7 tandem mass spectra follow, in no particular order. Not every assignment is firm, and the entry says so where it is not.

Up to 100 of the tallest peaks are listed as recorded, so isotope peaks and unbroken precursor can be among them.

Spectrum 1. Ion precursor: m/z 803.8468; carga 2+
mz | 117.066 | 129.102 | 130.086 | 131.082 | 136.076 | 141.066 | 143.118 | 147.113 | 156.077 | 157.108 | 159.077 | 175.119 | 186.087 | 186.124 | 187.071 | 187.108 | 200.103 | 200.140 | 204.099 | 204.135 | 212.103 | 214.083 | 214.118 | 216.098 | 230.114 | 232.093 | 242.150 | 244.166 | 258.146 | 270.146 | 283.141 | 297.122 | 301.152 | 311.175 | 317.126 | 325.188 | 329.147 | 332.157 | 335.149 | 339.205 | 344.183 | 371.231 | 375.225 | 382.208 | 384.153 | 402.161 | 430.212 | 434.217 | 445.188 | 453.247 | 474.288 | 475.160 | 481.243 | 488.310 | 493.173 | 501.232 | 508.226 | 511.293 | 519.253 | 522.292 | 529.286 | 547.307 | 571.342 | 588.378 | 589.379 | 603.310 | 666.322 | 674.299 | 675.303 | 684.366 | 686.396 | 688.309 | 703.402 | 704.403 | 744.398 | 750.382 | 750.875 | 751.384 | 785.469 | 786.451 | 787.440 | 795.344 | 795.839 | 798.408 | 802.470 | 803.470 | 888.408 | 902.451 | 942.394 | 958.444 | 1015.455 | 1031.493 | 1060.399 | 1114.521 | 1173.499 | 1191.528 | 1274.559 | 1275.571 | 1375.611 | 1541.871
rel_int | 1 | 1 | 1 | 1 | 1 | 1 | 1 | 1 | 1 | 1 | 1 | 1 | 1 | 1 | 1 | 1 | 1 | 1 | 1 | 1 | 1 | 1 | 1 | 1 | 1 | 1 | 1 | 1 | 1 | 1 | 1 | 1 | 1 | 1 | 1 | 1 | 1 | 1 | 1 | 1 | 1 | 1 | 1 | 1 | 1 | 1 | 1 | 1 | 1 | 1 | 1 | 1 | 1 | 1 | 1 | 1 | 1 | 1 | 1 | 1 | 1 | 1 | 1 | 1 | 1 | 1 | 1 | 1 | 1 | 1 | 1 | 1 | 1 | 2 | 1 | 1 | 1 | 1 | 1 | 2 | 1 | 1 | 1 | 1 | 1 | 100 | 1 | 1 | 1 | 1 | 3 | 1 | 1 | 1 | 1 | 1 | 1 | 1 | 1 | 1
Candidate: [Carbamidomethyl]-SSTC[Carbamidomethyl]VGC[Carbamidomethyl]NHLVC[Carbamidomethyl]R - 65%
Neutral mass: 1605.679 Da
Peak annotations:
117.066,a1
157.108,y1-H2O
175.119,y1
204.099,a2
214.083,b2-H2O
232.093,b2
317.126,C[Carbamidomethyl]VG internal
335.149,y2
434.217,y3
475.160,b4-H2O
493.173,b4
508.226,y8++
547.307,y4
684.366,y5
688.309,y11++
795.344,precursor-NH3++
795.839,precursor-NH3++ isotope
798.408,y6
958.444,y7
1015.455,y8
1060.399,b9
1114.521,y9
1173.499,b10
1274.559,y10
1275.571,y10 isotope
1375.611,y11

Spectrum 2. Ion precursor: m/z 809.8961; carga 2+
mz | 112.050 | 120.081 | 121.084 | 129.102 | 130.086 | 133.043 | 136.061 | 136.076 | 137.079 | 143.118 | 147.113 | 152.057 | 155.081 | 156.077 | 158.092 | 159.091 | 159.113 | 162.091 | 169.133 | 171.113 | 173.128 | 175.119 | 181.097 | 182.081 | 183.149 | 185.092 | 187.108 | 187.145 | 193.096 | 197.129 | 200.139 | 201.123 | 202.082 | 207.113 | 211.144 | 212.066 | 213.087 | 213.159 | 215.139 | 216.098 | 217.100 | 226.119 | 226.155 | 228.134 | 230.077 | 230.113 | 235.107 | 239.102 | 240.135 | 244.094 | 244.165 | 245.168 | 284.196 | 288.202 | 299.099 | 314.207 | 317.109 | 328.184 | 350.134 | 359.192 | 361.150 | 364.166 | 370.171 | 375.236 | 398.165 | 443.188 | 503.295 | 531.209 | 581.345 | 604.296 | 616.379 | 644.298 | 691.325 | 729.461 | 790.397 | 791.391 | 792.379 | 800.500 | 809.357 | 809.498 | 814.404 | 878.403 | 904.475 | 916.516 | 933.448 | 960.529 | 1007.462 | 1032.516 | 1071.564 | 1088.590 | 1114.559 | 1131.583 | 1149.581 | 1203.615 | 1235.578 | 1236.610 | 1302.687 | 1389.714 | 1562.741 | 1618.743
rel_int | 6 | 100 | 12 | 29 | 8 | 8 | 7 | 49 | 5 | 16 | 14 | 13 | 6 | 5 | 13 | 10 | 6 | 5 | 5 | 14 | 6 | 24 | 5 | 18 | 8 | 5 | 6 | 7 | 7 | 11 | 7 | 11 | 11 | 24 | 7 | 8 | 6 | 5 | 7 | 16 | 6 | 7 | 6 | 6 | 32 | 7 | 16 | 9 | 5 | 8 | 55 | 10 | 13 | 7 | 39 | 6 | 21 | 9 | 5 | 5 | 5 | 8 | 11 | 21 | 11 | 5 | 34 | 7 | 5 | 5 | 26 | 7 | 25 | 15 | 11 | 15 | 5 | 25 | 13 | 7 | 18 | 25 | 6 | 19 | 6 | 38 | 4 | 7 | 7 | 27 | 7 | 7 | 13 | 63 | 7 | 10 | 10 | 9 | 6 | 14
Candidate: [Carbamidomethyl]-GDSVDQC[Carbamidomethyl]ALIQSIR - 65% / GD[Carbamidomethyl]SVDQC[Carbamidomethyl]ALIQSIR - 5%
Neutral mass: 1617.778 Da
Peak annotations for the first candidate:
133.043,immonium C(cam)
158.092,y1-NH3
175.119,y1
202.082,a2
212.066,b2-H2O
230.077,b2
288.202,y2
299.099,b3-H2O
317.109,b3
375.236,y3
398.165,b4-H2O
503.295,y4
531.209,b5
616.379,y5
729.461,y6
800.500,y7
960.529,y8
1071.564,y9-NH3
1088.590,y9
1203.615,y10
1302.687,y11
1389.714,y12

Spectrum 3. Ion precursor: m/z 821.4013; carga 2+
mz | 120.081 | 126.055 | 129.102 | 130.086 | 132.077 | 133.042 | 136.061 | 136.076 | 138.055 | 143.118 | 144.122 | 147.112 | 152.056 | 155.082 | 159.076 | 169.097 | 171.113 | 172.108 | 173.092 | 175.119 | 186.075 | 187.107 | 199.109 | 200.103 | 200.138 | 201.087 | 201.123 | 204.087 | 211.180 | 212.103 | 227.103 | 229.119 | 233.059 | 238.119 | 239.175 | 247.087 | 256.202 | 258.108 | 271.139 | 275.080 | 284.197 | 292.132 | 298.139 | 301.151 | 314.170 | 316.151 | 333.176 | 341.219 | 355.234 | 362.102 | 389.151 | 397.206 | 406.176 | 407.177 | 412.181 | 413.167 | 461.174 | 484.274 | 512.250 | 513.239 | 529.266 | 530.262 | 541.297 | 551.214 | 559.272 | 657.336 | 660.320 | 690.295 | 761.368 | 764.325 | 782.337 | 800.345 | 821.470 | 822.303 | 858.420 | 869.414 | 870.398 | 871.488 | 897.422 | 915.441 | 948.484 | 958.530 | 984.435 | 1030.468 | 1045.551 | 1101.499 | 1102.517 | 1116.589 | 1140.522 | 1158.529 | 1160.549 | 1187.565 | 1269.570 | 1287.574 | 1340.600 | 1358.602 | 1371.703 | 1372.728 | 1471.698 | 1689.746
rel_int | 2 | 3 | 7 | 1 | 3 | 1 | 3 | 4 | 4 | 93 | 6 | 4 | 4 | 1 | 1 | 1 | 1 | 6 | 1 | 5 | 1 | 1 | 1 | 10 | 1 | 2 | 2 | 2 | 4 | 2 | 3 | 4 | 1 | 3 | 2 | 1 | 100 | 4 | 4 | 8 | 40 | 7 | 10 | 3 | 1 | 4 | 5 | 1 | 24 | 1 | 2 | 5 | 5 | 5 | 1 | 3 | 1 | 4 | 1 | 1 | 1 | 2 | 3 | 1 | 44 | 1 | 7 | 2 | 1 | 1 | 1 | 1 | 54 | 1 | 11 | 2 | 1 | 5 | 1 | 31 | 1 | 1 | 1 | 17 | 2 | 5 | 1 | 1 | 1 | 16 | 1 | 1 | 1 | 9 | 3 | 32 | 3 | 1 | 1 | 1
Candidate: no peptide assigned
Neutral mass: 1640.788 Da

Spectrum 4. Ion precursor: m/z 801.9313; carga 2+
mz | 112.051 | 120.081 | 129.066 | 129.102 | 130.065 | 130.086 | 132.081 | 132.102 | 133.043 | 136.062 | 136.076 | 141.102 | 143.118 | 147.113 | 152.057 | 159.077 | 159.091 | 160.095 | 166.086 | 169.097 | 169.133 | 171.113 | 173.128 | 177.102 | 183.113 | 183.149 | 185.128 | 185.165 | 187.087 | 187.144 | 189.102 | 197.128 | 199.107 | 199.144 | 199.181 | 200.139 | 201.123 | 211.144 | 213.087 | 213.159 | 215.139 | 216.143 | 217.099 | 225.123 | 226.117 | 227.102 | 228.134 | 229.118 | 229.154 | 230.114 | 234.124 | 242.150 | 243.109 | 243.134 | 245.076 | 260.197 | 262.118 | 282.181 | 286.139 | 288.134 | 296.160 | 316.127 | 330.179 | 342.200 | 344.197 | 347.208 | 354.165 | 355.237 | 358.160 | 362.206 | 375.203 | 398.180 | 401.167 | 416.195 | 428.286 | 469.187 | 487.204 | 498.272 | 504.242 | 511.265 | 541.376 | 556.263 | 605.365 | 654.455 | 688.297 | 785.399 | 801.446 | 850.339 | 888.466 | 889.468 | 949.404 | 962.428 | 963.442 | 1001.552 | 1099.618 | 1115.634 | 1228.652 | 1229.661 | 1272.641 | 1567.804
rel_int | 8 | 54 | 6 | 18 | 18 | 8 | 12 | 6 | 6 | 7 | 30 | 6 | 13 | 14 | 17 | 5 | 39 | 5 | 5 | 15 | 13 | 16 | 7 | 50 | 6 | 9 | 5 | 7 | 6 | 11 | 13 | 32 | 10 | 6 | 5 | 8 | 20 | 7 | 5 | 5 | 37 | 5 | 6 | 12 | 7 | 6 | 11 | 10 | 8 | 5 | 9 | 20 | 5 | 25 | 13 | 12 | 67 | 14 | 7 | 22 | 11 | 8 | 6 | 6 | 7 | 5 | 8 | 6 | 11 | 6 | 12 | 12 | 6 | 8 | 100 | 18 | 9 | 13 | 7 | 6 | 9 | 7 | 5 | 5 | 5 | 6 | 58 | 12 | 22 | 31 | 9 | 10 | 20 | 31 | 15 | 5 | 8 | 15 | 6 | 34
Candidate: [Carbamidomethyl]-FGLEGC[Carbamidomethyl]EVLIPALK - 70%
Neutral mass: 1601.848 Da
Peak annotations:
120.081,immonium F
129.102,y1-H2O
130.086,y1-NH3
133.043,immonium C(cam)
147.113,y1
177.102,a1
234.124,a2
260.197,y2
262.118,b2
282.181,IPA internal
342.200,EVL internal
347.208,a3
375.203,b3
428.286,y4
504.242,b4
541.376,y5
654.455,y6
850.339,b7
949.404,b8
1099.618,y10
1228.652,y11

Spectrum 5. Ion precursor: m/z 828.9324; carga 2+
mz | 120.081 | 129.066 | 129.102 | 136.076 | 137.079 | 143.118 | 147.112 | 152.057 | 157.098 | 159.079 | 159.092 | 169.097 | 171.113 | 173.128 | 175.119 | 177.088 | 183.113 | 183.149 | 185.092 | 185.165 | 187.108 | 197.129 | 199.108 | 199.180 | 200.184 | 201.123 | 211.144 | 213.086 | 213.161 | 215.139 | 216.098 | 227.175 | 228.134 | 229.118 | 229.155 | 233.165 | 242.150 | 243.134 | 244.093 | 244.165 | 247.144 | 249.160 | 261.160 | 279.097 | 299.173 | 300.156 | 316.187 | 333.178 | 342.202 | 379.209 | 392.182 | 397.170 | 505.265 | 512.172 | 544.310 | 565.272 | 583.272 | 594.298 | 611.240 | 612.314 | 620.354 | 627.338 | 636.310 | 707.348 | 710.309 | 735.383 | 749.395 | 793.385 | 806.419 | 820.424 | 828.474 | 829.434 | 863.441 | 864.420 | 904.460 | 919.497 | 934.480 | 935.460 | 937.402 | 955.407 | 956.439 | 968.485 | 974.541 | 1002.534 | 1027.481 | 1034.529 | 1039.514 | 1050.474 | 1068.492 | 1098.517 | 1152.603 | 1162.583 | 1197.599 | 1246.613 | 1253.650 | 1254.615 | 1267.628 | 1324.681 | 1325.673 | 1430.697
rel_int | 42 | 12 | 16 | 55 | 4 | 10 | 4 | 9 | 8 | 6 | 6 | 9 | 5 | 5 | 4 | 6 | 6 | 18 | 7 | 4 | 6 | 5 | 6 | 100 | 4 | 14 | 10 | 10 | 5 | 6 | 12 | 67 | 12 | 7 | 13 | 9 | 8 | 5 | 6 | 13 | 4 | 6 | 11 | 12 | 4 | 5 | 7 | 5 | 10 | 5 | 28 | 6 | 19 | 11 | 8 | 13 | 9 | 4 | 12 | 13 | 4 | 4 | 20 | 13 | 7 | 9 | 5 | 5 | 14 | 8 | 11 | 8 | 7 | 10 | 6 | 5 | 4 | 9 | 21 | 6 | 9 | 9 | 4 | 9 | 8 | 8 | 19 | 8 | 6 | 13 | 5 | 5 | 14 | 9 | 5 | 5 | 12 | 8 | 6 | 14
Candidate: LLYDLADQLHAAVGAS - 99%
Explained intensity: 41% | Organism: Mus musculus | Neutral mass: 1655.850 Da | Residues whose order the peaks leave open: D7-L9, H10-A11, V13-G14, A15-S16
Peak annotations:
136.076,immonium Y
137.079,immonium Y isotope
159.079,y2-H2O
177.088,y2
199.180,a2
200.184,a2 isotope
216.098,y3-H2O
227.175,b2
228.134,AVG internal
242.150,AAV internal
299.173,AAVG internal
300.156,DLA internal
333.178,y4
379.209,QLH internal
392.182,LYD internal
505.265,b4
594.298,y7-H2O
612.314,y7
627.338,b11++
707.348,y14-NH3++
820.424,precursor-NH3++
968.485,y10
1039.514,y11
1152.603,y12
1253.650,b11
1267.628,y13
1324.681,b12
1430.697,y14

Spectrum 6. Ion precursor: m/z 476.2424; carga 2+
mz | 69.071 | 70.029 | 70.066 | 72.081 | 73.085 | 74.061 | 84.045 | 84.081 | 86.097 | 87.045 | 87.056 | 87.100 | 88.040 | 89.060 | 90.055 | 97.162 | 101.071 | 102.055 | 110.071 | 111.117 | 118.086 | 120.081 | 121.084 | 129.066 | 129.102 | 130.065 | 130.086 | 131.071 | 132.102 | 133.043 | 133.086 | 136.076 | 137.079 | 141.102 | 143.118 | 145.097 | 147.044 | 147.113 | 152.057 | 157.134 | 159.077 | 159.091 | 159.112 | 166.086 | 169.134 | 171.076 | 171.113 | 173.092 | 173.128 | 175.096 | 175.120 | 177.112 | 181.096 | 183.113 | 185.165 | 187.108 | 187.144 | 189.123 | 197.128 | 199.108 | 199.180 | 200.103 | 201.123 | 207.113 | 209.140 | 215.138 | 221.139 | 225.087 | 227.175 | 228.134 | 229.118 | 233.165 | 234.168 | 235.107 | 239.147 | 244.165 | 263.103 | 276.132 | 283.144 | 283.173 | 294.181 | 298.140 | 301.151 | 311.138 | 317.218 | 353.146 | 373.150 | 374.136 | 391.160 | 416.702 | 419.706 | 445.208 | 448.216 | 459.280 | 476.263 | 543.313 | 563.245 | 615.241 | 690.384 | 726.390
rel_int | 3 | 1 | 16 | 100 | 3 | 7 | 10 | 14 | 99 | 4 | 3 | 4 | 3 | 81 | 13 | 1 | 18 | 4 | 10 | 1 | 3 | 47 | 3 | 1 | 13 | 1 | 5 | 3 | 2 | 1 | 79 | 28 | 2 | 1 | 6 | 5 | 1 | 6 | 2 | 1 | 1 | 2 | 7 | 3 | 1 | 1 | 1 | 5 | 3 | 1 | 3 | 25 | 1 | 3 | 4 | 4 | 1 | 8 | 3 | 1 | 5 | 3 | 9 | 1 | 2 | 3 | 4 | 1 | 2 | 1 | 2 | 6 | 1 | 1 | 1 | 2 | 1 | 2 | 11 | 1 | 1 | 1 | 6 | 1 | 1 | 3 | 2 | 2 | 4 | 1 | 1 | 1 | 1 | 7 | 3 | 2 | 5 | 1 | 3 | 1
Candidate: TAQFDISVA - 45%
Neutral mass: 950.470 Da
Peak annotations:
72.081,immonium V
73.085,immonium V isotope
74.061,a1
84.045,immonium Q-NH3
86.097,immonium L/I
87.100,immonium L/I isotope
88.040,immonium D
90.055,y1
101.071,immonium Q
120.081,immonium F
121.084,immonium F isotope
145.097,a2
159.112,SV-CO internal
171.113,y2-H2O
173.092,b2
173.128,IS-CO internal
183.113,IS-H2O internal
187.108,SV internal
189.123,y2
200.103,AQ internal
201.123,IS internal
229.118,DI internal
235.107,FD-CO internal
263.103,FD internal
276.132,QF internal
301.151,b3
391.160,QFD internal
448.216,b4
563.245,b5

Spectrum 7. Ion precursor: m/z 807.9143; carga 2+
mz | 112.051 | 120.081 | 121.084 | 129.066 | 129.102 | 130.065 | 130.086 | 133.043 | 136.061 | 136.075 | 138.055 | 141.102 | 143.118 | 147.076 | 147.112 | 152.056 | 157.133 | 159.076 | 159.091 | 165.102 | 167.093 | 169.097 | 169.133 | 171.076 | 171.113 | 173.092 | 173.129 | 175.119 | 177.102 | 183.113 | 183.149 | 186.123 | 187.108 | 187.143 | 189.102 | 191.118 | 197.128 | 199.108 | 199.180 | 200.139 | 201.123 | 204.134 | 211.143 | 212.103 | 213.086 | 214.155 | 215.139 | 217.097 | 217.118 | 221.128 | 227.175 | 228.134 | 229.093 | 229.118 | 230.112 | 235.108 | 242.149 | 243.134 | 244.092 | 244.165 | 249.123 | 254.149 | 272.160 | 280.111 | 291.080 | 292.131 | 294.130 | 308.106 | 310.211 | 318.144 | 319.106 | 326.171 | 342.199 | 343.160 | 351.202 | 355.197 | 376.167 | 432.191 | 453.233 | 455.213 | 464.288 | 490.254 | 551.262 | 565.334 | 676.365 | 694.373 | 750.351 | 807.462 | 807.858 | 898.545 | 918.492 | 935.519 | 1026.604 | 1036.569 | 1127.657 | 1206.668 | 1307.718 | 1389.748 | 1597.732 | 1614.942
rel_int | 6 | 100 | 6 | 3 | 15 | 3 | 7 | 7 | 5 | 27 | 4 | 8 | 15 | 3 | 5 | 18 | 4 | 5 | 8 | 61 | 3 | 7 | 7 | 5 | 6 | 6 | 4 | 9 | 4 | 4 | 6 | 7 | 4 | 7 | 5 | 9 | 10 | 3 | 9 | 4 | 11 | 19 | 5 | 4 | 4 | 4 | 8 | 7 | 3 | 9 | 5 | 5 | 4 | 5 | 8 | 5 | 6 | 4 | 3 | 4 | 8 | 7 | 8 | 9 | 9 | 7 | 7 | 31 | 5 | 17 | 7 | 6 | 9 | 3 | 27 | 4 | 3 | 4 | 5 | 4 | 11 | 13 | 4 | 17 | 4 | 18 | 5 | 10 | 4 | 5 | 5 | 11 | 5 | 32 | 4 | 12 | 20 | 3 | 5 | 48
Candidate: no confident match
Neutral mass: 1613.814 Da

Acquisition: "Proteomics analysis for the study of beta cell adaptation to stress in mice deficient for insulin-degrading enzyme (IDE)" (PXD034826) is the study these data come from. Sample species: Mus musculus. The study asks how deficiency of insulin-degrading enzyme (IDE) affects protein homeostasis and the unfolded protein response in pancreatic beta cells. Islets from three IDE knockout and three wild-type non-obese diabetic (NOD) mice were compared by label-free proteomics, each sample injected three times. The digest was prepared with trypsin. The measurements were made on timsTOF. Charge deconvolution was applied to those fragments whose charge was readable.